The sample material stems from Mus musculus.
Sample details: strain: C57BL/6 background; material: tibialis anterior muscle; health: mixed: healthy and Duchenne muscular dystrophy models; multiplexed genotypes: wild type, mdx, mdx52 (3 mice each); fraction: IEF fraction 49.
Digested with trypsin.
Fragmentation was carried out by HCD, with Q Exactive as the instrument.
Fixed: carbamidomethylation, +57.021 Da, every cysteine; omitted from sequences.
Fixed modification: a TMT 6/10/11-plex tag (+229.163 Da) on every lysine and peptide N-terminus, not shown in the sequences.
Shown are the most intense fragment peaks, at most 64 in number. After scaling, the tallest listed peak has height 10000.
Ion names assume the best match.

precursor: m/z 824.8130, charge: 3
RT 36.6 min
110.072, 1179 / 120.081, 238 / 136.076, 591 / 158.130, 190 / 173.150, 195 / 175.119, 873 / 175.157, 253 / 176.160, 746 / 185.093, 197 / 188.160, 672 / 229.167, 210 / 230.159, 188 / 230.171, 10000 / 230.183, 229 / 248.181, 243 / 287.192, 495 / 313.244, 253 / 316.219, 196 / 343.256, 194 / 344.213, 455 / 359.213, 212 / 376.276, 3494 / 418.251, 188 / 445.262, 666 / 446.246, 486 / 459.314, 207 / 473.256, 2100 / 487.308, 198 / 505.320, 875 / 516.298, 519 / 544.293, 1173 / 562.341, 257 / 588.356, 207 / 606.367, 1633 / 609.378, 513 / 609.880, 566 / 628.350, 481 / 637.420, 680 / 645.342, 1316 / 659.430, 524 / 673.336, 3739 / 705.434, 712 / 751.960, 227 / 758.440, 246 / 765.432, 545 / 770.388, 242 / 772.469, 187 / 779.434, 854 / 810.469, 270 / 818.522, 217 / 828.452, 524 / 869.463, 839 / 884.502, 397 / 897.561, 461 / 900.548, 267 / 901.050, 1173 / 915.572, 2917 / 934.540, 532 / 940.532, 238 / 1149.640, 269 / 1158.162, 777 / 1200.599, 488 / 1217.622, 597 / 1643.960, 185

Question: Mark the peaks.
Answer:
y1+: 376.276
y2+: 505.320
y3+: 606.367
y4+: 705.434
y5+: 818.522
y6+: 915.572
y9++: 751.960
y12++: 900.548
b1+: 287.192
b2+: 344.213
b3+: 473.256
b4+: 544.293
b5+: 673.336
b6+: 770.388
b7+: 869.463
b10+: 1200.599
b11++: 779.434
b13++: 884.502
y2-H2O+: 487.308
y3-H2O+: 588.356
y6-H2O+: 897.561
a2+: 316.219
a3+: 445.262
a4+: 516.298
a5+: 645.342
intact tag: 230.171

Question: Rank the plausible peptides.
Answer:
1. GGEAEPVTTEKPLVTEK (99%)

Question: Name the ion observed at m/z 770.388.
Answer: m/z 770.388: b6+, the first 6 residues (GGEAEP), charge 1+.

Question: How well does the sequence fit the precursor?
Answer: Error +3.2 ppm vs. calculated m/z 824.8103.

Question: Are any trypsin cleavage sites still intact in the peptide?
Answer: None present.

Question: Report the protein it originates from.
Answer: Paralemmin-3 (Palm3, A2TJV2), residues 482 to 498.